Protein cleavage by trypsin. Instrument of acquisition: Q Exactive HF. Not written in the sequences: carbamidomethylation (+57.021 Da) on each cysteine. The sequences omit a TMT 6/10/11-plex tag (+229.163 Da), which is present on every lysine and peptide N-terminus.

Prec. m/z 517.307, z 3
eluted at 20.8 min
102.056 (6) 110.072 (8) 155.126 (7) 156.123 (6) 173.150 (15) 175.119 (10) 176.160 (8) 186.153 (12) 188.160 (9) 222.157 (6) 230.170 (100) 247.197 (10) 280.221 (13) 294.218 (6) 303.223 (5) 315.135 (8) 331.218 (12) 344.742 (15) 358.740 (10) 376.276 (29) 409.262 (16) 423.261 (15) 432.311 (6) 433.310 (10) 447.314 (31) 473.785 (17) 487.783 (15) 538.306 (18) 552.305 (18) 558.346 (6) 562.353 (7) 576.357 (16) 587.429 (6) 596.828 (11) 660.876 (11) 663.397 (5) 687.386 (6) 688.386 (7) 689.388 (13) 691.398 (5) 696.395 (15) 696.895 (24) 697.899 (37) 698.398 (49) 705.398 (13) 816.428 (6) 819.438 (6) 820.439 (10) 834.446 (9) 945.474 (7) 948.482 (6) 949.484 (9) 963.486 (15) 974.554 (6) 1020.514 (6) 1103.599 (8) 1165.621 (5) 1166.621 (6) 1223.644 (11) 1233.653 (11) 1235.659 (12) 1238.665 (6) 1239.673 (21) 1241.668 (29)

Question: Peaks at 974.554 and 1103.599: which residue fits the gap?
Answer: The interval measures 129.045 and matches glutamate (E), residue mass 129.043.

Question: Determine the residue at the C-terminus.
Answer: K, that is, lysine.

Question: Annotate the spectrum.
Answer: y1 = 376.276, y2 = 447.314, y3 = 576.357, y4 = 705.398, y5 = 834.446, y6 = 963.486, b1 = 587.429, b1++ = 294.218, b2++ = 358.740, b3++ = 423.261, b4 = 974.554, b4++ = 487.783, b5 = 1103.599, b5++ = 552.305, y3-H2O = 558.346, y4-H2O = 687.386, y5-H2O = 816.428, y6-H2O = 945.474, E immonium = 102.056, tag ion = 230.170

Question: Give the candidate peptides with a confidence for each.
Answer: {"KEEEEAK": "secure"}

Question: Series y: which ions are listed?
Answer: y1, y2, y3, y4, y5 and y6.